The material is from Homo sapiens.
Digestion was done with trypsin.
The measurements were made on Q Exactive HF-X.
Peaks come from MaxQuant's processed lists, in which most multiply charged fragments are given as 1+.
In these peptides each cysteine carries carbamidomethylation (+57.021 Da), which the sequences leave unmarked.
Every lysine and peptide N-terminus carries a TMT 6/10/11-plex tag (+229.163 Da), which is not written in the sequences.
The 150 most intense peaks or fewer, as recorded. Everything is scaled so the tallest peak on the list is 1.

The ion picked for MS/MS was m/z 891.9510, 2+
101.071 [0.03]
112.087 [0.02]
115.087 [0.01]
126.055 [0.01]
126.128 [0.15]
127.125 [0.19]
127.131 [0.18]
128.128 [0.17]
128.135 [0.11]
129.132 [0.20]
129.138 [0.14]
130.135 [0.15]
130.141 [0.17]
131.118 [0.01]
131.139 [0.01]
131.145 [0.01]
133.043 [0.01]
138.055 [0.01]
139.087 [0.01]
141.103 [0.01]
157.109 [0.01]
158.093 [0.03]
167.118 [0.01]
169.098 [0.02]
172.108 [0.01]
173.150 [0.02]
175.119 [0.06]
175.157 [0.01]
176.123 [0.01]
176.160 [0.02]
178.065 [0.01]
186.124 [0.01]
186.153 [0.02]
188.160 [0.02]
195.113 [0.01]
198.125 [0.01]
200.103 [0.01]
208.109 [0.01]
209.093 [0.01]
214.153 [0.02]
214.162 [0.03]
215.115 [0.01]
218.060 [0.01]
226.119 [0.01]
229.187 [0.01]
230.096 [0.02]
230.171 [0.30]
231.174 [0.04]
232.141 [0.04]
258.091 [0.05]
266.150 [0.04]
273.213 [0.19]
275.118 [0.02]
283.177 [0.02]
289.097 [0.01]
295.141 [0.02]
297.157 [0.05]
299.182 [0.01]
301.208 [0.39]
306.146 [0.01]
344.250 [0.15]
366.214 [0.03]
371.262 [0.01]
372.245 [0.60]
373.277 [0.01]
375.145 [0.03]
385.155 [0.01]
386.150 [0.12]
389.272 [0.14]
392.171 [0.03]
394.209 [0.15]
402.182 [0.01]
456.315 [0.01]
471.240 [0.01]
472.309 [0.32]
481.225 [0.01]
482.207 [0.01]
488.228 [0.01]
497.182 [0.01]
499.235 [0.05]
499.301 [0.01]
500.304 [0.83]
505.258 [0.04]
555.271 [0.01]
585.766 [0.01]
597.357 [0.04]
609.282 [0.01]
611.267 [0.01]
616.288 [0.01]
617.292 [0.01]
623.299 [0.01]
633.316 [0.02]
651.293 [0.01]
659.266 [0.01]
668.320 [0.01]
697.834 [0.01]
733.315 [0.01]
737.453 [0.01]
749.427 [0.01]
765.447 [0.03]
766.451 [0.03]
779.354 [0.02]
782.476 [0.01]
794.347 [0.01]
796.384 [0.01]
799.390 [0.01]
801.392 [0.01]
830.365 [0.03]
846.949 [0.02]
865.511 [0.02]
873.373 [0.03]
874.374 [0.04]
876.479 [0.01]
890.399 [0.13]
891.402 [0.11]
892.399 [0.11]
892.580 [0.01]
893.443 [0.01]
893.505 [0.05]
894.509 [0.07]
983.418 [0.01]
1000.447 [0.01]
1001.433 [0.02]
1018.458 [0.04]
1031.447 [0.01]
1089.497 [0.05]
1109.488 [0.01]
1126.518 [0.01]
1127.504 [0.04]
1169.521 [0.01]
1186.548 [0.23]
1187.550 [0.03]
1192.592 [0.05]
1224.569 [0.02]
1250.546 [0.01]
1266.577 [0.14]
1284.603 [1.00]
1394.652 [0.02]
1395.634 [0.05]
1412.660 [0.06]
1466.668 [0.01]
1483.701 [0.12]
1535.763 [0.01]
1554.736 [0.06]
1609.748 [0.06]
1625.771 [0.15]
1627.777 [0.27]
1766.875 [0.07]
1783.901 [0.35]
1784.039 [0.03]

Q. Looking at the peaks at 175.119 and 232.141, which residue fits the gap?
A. A difference of 57.022 is observed; it matches glycine (G), residue mass 57.021.

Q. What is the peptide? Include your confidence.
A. AAQPPAQPCQLCGR
Confidence: very high

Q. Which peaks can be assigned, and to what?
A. 500.30 is b3 | 372.25 is b2 | 301.21 is b1 | 472.31 is a3 | 230.17 is intact tag | 1186.55 is y10 | 129.13 is reporter ion | 273.21 is a1 | 127.13 is reporter ion | 127.13 is reporter ion | 128.13 is reporter ion | 130.14 is reporter ion | 394.21 is int(AQPP) | 126.13 is reporter ion | 344.25 is a2 | 130.14 is reporter ion | 1266.58 is y11-17 | 129.14 is reporter ion | 386.15 is int(QPC) | 128.14 is reporter ion | 175.12 is y1 | 499.24 is int(PCQL) | 258.09 is int(PC) | 297.16 is int(AQP) | 1089.50 is y9 | 231.17 is intact tag isotope | 1018.46 is y8 | 505.26 is y4 | 232.14 is y2 | 597.36 is b4 | 266.15 is int(PPA) | 101.07 is imm(Q) | 375.15 is y3-17 | 392.17 is y3 | 873.37 is y7-17 | 1187.55 is y10 isotope | 158.09 is y1-17 | 765.45 is b6 | 112.09 is imm(R-17) | 633.32 is y5 | 1001.43 is y8-17 | 230.10 is int(PC-28) | 169.10 is int(PA) | 1169.52 is y10-17 | 133.04 is imm(C(cam)) | 659.27 is int(PCQLC) | 200.10 is int(AQ) | 876.48 is b7-17 | 651.29 is int(PPAQPC) | 289.10 is int(CQ) | 737.45 is a6 | 157.11 is y1-18 | 402.18 is int(CQL) | 141.10 is int(PA-28) | 131.14 is reporter ion | 488.23 is y4-17 | 131.15 is reporter ion | 218.06 is int(CG) | 195.11 is int(PP) | 172.11 is int(AQ-28) | 167.12 is int(PP-28) | 226.12 is int(QP) | 616.29 is y5-17 | 176.12 is y1 isotope | 198.13 is int(QP-28) | 215.12 is y2-17

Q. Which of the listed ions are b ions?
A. b1, b2, b3, b4 and b6.

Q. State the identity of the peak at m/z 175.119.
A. The annotation at m/z 175.119 is y1, which stands for the last residue (R), charge 1+.